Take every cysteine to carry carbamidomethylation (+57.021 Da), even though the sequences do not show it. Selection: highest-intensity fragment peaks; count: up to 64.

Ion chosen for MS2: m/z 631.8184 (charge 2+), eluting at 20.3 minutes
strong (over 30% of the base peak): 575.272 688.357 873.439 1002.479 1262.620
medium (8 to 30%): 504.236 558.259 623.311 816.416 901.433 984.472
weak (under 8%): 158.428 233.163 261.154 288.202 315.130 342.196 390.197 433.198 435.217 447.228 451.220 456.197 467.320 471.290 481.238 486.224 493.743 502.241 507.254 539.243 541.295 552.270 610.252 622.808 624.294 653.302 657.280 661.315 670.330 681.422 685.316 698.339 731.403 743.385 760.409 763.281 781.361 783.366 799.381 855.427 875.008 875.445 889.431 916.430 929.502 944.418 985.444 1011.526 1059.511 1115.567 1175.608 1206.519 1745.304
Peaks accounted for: y4 = 433.198; y5 +A = 504.236; y8 +QLA = 816.416; y9 +G = 873.439; y10 +E = 1002.479; y11 +L = 1115.567; b2 +FL = 261.154; b3 +E = 390.197; b4 +G = 447.228; b5 +Q = 575.272; b6 +L = 688.357; b10 = 1059.511; y5-H2O = 486.224; y8-NH3 = 799.381; y9-H2O = 855.427; y10-H2O = 984.472; y10-NH3 = 985.444; b5-NH3 = 558.259; a2 = 233.163; prec-H2O^2 = 622.808; prec-NH3^2 = 623.311; internal EGQ = 315.130
Putative IDs:
1) FLEGQLAANDGK, firm, 99%
Modifications: none; Molecular formula: C55H87N15O19; Monoisotopic mass: 1261.6303 Da; Error: -6.3 ppm; Share of listed intensity explained: 68%; Backbone bonds with an ion: 9 of 11; Species: Periconia digitata; Precursor neutral mass: 1261.622 Da

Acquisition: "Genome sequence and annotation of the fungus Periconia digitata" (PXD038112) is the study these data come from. The sample comes from Periconia digitata. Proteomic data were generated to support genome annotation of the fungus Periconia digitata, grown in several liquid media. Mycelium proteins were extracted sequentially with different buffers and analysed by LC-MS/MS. Protein digestion was performed with trypsin. Mass spectrometer: timsTOF Pro.